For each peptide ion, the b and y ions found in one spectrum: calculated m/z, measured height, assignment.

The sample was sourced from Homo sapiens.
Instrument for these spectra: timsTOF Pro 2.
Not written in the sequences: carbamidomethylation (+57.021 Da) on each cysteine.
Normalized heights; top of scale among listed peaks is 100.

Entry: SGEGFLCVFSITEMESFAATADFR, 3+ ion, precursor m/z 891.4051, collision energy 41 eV
mass=322.187, height=27 [y2] / mass=331.125, height=45 [b4] / mass=437.214, height=45 [y3] /
mass=478.193, height=25 [b5] / mass=508.251, height=38 [y4] / mass=591.277, height=54 [b6] /
mass=609.299, height=41 [y5] / mass=680.336, height=100 [y6] / mass=751.308, height=19 [b7] /
mass=751.373, height=94 [y7] / mass=838.385, height=14 [y15²⁺] / mass=850.376, height=29 [b8] /
mass=898.442, height=50 [y8] / mass=985.474, height=17 [y9] / mass=997.445, height=9 [b9] /
mass=1084.477, height=29 [b10] / mass=1114.516, height=17 [y10] / mass=1171.545, height=40 [y20²⁺] /
mass=1197.561, height=15 [b11] / mass=1245.557, height=18 [y11] / mass=1298.609, height=22 [b12] /
mass=1427.651, height=17 [b13]

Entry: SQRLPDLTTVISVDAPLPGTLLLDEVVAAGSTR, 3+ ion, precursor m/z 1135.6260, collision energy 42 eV
mass=246.132, height=38 [y5²⁺] / mass=363.199, height=10 [y3] / mass=420.220, height=75 [y4] /
mass=485.283, height=19 [b4] / mass=491.257, height=47 [y5] / mass=506.775, height=9 [b9²⁺] /
mass=556.309, height=10 [b10²⁺] / mass=559.296, height=10 [y11²⁺] / mass=562.294, height=99 [y6] /
mass=612.851, height=42 [b11²⁺] / mass=615.838, height=43 [y12²⁺] / mass=656.367, height=47 [b12²⁺] /
mass=661.363, height=42 [y7] / mass=697.363, height=10 [b6] / mass=705.901, height=23 [b13²⁺] /
mass=763.415, height=54 [b14²⁺] / mass=798.933, height=75 [b15²⁺] / mass=799.941, height=100 [y16²⁺] /
mass=810.447, height=37 [b7] / mass=847.460, height=9 [b16²⁺] / mass=889.474, height=42 [y9] /
mass=904.002, height=74 [b17²⁺] / mass=905.009, height=73 [y18²⁺] / mass=911.495, height=24 [b8] /
mass=952.528, height=48 [b18²⁺] / mass=998.042, height=44 [y20²⁺] / mass=1004.501, height=38 [y10] /
mass=1031.563, height=66 [b20²⁺] / mass=1047.576, height=54 [y21²⁺] / mass=1091.092, height=30 [y22²⁺] /
mass=1111.611, height=9 [b10] / mass=1117.585, height=23 [y11] / mass=1144.647, height=41 [b22²⁺] /
mass=1197.168, height=9 [y24²⁺] / mass=1201.189, height=37 [b23²⁺] / mass=1224.695, height=20 [b11] /
mass=1230.669, height=19 [y12] / mass=1298.216, height=22 [y26²⁺] / mass=1311.727, height=24 [b12] /
mass=1343.753, height=9 [y13] / mass=1372.758, height=57 [b26²⁺] / mass=1410.795, height=10 [b13] /
mass=1457.810, height=58 [b28²⁺] / mass=1493.329, height=41 [b29²⁺] / mass=1501.822, height=10 [y15] /
mass=1565.356, height=21 [b31²⁺] / mass=1596.859, height=41 [b15] / mass=1598.875, height=10 [y16]

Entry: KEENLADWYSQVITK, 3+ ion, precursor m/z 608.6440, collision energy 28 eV
mass=460.313, height=31 [y4] / mass=501.230, height=62 [b4] / mass=588.372, height=21 [y5] /
mass=614.314, height=52 [b5] / mass=675.404, height=41 [y6] / mass=685.352, height=24 [b6] /
mass=800.378, height=47 [b7] / mass=838.467, height=100 [y7] / mass=986.458, height=20 [b8] /
mass=1024.546, height=47 [y8] / mass=1149.521, height=20 [b9]